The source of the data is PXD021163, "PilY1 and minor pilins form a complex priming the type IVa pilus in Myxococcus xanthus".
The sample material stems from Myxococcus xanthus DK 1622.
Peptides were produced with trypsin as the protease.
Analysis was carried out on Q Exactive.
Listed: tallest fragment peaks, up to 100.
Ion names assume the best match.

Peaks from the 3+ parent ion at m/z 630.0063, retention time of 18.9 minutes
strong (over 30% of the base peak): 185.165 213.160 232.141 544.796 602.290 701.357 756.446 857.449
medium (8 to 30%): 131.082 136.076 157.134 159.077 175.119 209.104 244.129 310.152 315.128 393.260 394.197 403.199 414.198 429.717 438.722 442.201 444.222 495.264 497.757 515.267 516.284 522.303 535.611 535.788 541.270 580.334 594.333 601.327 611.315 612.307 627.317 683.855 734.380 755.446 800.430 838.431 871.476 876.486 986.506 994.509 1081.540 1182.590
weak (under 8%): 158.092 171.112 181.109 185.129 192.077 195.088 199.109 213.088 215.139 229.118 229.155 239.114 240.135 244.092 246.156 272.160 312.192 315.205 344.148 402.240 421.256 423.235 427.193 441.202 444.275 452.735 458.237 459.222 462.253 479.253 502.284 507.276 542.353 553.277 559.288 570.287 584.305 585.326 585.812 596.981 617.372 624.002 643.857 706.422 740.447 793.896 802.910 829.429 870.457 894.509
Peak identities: 175.119 y1, 232.141 y2, 444.222 y4, 602.290 y6, 701.357 y7, 800.430 y8, 857.449 y9, 994.509 y10, 497.757 y10^2, 1081.540 y11, 541.270 y11^2, 1182.590 y12, 627.317 y13^2, 683.855 y14^2, 734.380 y15^2, 802.910 y16^2, 535.611 y16^3, 838.431 y17^2, 559.288 y17^3, 596.981 y18^3, 213.160 b2, 421.256 b4, 522.303 b5, 706.422 b7, 894.509 b9, 516.284 b10^2, 544.796 b11^2, 594.333 b12^2, 158.092 y1-17, 427.193 y4-17, 829.429 y17-18^2, 617.372 b6-18, 876.486 b9-18, 507.276 b10-18^2, 535.788 b11-18^2, 585.326 b12-18^2, 185.165 a2, 393.260 a4, 624.002 p-18^3, 131.082 int(SA-28), 157.134 int(LA-28), 159.077 int(SA), 181.109 int(AH-28), 185.129 int(LA), 195.088 int(HG), 209.104 int(AH), 213.088 int(PD), 215.139 int(TL), 239.114 int(HT), 310.152 int(AHT), 423.235 int(LAHT)
Best hit: VLAHTLATSHGVVSAPDGR
Est. probability: 0.99
Monoisotopic mass: 1886.9963 Da
Backbone bonds with an ion: 16 of 18
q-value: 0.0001
Protein match: Xanthine dehydrogenase family protein molybdopterin-binding subunit (HNV28_02390, A0A7Y4MPC0)
Neutral mass: 1886.997 Da
Residues whose order the peaks leave open: S14-A15, P16-D17